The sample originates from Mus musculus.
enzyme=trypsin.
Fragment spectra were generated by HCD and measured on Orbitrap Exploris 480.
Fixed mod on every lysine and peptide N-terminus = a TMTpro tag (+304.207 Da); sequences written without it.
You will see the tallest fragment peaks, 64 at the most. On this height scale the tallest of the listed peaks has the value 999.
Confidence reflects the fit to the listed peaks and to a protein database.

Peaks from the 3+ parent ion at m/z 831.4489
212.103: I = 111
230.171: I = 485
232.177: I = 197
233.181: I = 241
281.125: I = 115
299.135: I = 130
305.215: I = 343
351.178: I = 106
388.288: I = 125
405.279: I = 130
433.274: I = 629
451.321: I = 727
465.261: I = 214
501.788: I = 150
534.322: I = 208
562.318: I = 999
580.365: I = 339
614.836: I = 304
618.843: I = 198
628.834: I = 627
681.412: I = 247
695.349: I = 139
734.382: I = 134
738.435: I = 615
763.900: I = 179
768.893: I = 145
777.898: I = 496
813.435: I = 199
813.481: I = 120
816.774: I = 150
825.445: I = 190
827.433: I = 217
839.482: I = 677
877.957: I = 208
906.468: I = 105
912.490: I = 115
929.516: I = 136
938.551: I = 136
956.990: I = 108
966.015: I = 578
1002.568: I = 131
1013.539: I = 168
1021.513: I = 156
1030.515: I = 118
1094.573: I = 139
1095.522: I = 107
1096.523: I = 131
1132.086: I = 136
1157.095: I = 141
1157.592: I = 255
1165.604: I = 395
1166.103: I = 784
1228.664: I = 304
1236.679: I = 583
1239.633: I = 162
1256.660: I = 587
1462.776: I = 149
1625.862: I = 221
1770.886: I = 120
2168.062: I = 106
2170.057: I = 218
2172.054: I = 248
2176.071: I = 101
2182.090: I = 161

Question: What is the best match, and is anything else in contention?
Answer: QEPNRTPEPGGSVTGTEK [very strong, 99%]

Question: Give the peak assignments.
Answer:
m/z 562.318: b2+
m/z 451.321: y1+
m/z 839.482: y5+
m/z 433.274: b1+
m/z 628.834: b8++
m/z 738.435: y4+
m/z 1256.660: b8+
m/z 1236.679: y10+
m/z 966.015: y16++
m/z 777.898: b12++
m/z 305.215: intact tag
m/z 580.365: y2+
m/z 1228.664: a8+
m/z 681.412: y3+
m/z 827.433: b13++
m/z 465.261: b5++
m/z 534.322: a2+
m/z 877.957: b14++
m/z 618.843: y10++
m/z 825.445: prec-H2O+++
m/z 1013.539: b6-NH3+
m/z 1239.633: b8-NH3+
m/z 1021.513: b17++
m/z 1462.776: y12+
m/z 768.893: b12-H2O++
m/z 695.349: PNRTPE internal
m/z 938.551: y6+
m/z 929.516: b5+
m/z 734.382: b11++
m/z 405.279: a1+
m/z 299.135: PGGS internal
m/z 912.490: b5-NH3+
m/z 212.103: PN internal
m/z 956.990: b16++
m/z 906.468: b15++

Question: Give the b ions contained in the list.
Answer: b1, b2, b5, b8, b11, b12, b13, b14, b15, b16 and b17.

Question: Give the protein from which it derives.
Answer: Protein FAM210B, mitochondrial (Fam210b, Q9D8B6), residues 62 to 79.

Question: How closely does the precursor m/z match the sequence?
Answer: From the calculated m/z, 831.4461, an error of +3.4 ppm follows.